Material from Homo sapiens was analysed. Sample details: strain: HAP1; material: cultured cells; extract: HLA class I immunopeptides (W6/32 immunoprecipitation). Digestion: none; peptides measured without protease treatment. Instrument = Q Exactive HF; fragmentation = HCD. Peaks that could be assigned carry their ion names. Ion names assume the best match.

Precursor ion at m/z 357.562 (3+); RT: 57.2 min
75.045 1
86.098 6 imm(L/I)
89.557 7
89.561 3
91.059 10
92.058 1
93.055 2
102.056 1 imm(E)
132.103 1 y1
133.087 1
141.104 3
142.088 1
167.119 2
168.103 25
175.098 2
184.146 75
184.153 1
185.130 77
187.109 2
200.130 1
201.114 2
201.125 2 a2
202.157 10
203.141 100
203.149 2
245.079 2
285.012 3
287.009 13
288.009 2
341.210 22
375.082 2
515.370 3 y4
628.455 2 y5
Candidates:
  VEDVIVRKL (0.90)
Theoretical neutral mass: 1069.6495 Da
Matched intensity: 4%
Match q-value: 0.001
Organism: Homo sapiens
Neutral mass: 1069.664 Da